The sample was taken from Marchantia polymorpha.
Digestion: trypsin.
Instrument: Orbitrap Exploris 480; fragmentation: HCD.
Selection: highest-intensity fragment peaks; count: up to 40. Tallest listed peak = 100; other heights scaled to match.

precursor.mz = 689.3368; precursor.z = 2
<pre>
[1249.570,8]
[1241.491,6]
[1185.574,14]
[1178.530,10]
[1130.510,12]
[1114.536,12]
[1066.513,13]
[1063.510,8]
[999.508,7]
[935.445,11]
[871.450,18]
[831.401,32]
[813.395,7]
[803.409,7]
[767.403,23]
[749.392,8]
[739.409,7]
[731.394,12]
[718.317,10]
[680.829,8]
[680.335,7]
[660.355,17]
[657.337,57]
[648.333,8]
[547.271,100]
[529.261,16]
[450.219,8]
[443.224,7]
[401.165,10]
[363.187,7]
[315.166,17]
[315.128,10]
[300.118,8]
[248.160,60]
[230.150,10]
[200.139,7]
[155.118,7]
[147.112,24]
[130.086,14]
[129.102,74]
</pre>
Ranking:
1) KADGAGM(+15.99)ALPSDTK: 99%
Mods: oxidation on M7; Molecular formula: C56H96N16O22S; Error: -1.1 ppm; Source protein: AP-1 complex subunit gamma (AXG93_684s1310, A0A176W8X5); Taxon: Marchantia polymorpha; Order taken from the database: G4-A5, G6-M7
Fragment matches:
y1: 147.112
y2: 248.160
y3: 363.187
y4: 450.219
y5: 547.271
y6: 660.355
y7: 731.394
y9: 935.445
y11: 1063.510
y12: 1178.530
y13: 1249.570
b2: 200.139
b3: 315.166
b5: 443.224
b8: 718.317
b9: 831.401
b12: 1130.510
y1-H2O: 129.102
y1-NH3: 130.086
y2-H2O: 230.150
y5-H2O: 529.261
y9-CH4SO: 871.450
y11-CH4SO: 999.508
y12-CH4SO: 1114.536
y13-CH4SO: 1185.574
b9-CH4SO: 767.403
b9-H2O: 813.395
b12-CH4SO: 1066.513
a9: 803.409
p-CH4SO++: 657.337
p-H2O++: 680.335
p-NH3++: 680.829
internal-PSD: 300.118
internal-ADGA: 315.128
internal-PSDT: 401.165